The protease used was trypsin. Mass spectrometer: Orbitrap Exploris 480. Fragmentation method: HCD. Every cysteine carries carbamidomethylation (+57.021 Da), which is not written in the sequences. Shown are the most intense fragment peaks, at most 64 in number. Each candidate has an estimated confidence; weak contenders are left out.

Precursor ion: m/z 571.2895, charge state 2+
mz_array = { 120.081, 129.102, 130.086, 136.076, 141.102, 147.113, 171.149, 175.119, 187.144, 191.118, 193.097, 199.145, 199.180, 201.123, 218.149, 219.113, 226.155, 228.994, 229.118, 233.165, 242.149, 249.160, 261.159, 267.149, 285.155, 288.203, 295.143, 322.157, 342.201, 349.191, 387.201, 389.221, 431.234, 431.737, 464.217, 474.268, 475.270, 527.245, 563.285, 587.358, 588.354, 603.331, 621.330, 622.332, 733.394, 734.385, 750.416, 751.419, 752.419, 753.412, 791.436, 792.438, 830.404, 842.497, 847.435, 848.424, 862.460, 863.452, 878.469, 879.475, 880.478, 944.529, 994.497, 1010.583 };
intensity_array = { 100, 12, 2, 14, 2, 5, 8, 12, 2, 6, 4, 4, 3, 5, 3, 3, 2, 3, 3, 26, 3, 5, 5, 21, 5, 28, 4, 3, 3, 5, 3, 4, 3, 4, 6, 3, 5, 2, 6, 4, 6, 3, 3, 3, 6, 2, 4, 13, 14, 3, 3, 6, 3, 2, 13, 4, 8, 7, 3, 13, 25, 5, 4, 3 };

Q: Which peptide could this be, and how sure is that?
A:
1) FFNGLVDMAK, 0.99

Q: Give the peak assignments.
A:
120.081 → F immonium
267.149 → a2
847.435 → y8
129.102 → y1-H2O
464.217 → y4
563.285 → y5
733.394 → y7
147.113 → y1
201.123 → y2-NH3
285.155 → internal-NGL
349.191 → y3
295.143 → b2
994.497 → y9
218.149 → y2
830.404 → y8-NH3
130.086 → y1-NH3
Likely also present: FIQYLADLR (2+), giving y1 175.119, b2 261.159, y2 288.203, b3 389.221, y4 474.268, y6 750.416, y7 878.469